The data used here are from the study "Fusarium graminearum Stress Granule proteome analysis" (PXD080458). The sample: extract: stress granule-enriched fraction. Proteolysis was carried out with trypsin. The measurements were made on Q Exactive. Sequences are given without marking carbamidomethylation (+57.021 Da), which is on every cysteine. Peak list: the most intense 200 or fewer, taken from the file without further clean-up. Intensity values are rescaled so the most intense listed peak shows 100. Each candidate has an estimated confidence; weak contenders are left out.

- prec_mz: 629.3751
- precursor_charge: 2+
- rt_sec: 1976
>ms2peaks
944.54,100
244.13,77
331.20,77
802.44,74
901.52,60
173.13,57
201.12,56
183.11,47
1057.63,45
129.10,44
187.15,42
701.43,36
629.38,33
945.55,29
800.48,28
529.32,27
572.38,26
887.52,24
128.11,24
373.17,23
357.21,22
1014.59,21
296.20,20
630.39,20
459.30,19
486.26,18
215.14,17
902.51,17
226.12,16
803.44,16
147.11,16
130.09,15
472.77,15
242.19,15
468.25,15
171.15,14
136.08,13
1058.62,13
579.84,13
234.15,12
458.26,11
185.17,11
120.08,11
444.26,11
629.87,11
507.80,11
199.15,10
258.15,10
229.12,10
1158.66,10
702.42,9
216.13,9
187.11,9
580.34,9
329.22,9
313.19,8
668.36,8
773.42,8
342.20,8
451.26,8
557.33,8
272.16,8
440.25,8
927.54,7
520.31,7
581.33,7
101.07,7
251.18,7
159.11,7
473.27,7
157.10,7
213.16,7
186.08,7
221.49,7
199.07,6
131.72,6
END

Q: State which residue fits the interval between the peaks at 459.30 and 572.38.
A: A difference of 113.08 is observed; it matches leucine or isoleucine (L/I), residue mass 113.08.

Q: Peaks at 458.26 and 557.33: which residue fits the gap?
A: The match is valine (V): gap 99.07, residue mass 99.07.

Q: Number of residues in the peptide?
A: Length: 12 residues.

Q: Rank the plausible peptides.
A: VTLGSVELKPSK (confident)

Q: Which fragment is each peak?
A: y1 = 147.11, y2 = 234.15, y3 = 331.20, y4 = 459.30, y5 = 572.38, y6 = 701.43, y7 = 800.48, y8 = 887.52, y8^2+ = 444.26, y9 = 944.54, y9^2+ = 472.77, y10 = 1057.63, y10^2+ = 529.32, y11 = 1158.66, y11^2+ = 579.84, b2 = 201.12, b5 = 458.26, b6 = 557.33, y1-H2O = 129.10, y1-NH3 = 130.09, y2-H2O = 216.13, y3-H2O = 313.19, y10-H2O^2+ = 520.31, b2-H2O = 183.11, b3-H2O = 296.20, b5-H2O = 440.25, b7-H2O = 668.36, a2 = 173.13, precursor^2+ = 629.38, int SV-CO = 159.11, int SV = 187.11, int TL-CO = 187.15, int TL = 215.14, int GSV-H2O = 226.12, int VE = 229.12, int LK = 242.19, int GSV = 244.13, int LGS = 258.15, int TLG = 272.16, int VEL = 342.20, int LGSV = 357.21, int GSVE = 373.17, y9^2+ isotope = 473.27, y11^2+ isotope = 580.34, y6 isotope = 702.42

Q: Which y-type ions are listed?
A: y1, y2, y3, y4, y5, y6, y7, y8, y9, y10 and y11.

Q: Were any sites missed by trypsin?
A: No missed sites.